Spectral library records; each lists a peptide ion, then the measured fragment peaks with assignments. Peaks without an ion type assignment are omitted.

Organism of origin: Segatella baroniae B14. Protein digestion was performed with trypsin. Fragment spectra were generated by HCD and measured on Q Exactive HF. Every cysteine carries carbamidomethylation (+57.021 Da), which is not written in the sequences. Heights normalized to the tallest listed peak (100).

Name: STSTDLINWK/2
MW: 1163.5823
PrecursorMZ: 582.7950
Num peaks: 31
84.081 11 immonium K-NH3
86.097 56 immonium L/I
129.102 11 y1-H2O
130.086 10 y1-NH3
147.113 19 y1
159.091 13 immonium W
161.092 100 a2
171.076 63 b2-H2O
189.087 71 b2
201.123 5 int(DL-CO)
228.134 6 int(IN)
229.117 7 int(DL)
258.108 28 b3-H2O
273.134 12 int(NW-CO)
286.103 11 int(STD-H2O)
301.129 9 int(NW)
304.113 18 int(STD)
330.168 6 int(TDL)
333.191 36 y2
341.219 5 int(LIN)
359.156 5 b4-H2O
417.197 14 int(STDL)
430.208 15 y3-NH3
436.234 12 y7-H2O++
447.234 60 y3
479.752 6 y8-H2O++
560.319 28 y4
673.403 24 y5
788.429 31 y6
889.476 20 y7
976.509 41 y8
Reliability: very high

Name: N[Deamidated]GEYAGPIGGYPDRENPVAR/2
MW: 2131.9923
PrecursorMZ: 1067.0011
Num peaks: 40
175.119 9 y1
246.154 2 y2
302.097 3 b3
425.250 2 y4-NH3
442.276 7 y4
465.161 2 b4
536.195 2 b5
539.295 2 y5-NH3
556.320 10 y5
575.208 1 b6-H2O
593.218 2 b6
637.315 2 y11++
665.831 3 y12++
685.361 5 y6
762.382 2 y14-NH3++
770.893 4 y14++
790.890 2 y15-NH3++
799.406 5 y15++
803.355 3 b8
824.433 3 y7-NH3
834.923 3 y16++
841.463 19 y7
860.372 2 b9
916.456 15 y17++
1000.980 3 y19-NH3++
1009.488 100 y19++
1036.515 9 y9-NH3
1057.997 14 p-H2O++
1058.491 56 p-NH3++
1080.452 3 b11
1199.578 2 y10-NH3
1292.543 3 b13
1313.618 9 y12-NH3
1523.752 3 y14-NH3
1577.687 6 b15
1580.781 6 y15-NH3
1651.825 2 y16-NH3
1691.730 4 b16
1930.890 1 a19
1958.886 6 b19
Reliability: very high

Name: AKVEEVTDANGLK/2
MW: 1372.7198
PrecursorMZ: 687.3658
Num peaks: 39
129.102 100 y1-H2O
130.087 6 y1-NH3
147.113 9 y1
183.113 5 b2-NH3
200.139 44 b2
201.123 4 int(VT)
229.118 6 int(VE)
260.197 3 y2
271.213 2 a3
281.197 14 b3-H2O
299.208 23 b3
317.218 6 y3
357.215 2 int(KVE)
358.163 5 int(VEE)
410.239 3 b4-H2O
414.236 3 y4-NH3
428.254 5 b4
431.261 7 y4
502.299 19 y5
557.294 5 b5
600.298 2 y6-NH3
617.327 9 y6
643.337 3 y12-NH3++
651.849 13 y12++
656.361 4 b6
678.357 6 p-H2O++
701.350 2 y7-NH3
718.373 30 y7
817.443 25 y8
872.428 3 b8
928.472 4 y9-H2O
929.457 3 y9-NH3
946.484 31 y9
1057.513 10 b10
1075.527 59 y10
1114.535 4 b11
1156.587 3 y11-H2O
1157.575 5 y11-NH3
1174.595 62 y11
Reliability: very high

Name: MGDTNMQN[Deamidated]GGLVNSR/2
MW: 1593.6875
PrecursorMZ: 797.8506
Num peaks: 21
175.119 9 y1
216.098 12 int(TN)
262.151 8 y2
304.096 10 b3
376.194 24 y3
405.143 8 b4
475.262 15 y4
501.174 6 b5-H2O
502.160 21 b5-NH3
519.187 13 b5
633.202 6 b6-NH3
645.371 12 y6
650.227 9 b6
702.389 61 y7
800.393 8 y8-NH3
817.416 100 y8
927.460 8 y9-H2O
928.452 24 y9-NH3
945.475 75 y9
1076.515 37 y10
1190.559 20 y11
Reliability: very high

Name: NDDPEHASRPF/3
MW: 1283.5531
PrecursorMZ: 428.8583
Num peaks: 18
110.072 48 immonium H
120.081 13 immonium F
202.082 9 a2
213.051 8 b2-NH3
230.076 8 b2
263.139 21 y2
314.160 11 y8+++
357.688 100 y6++
364.162 11 int(PEH)
413.204 27 y7-H2O++
422.209 18 y7++
461.730 9 y8-H2O++
470.736 99 y8++
506.272 49 y4
528.249 14 y9++
577.310 84 y5
714.369 47 y6
843.411 13 y7
Reliability: very high